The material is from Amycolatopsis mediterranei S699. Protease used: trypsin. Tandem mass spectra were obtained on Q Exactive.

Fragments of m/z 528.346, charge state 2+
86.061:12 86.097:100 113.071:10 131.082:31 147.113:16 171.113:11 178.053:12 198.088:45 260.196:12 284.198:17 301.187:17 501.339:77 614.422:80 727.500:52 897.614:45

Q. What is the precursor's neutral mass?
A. Neutral mass: 1054.677 Da; formula: (m/z − 1.00728) × 2.

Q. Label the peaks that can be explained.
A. y1 = 147.113, y2 = 260.196, y5 = 501.339, y6 = 614.422, y7 = 727.500, y9 = 897.614, b3-H2O = 198.088, a2 = 131.082, int. GL = 171.113, int. GLL = 284.198, imm L/I = 86.097

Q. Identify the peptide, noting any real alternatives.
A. GTGLLLGIALK [confident, 99%]

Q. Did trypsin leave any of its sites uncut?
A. Zero.

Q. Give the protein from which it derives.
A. Acetylornithine aminotransferase (argD, A0A9R0UBF9), residues 336 to 346.

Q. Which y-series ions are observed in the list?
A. y1, y2, y5, y6, y7 and y9.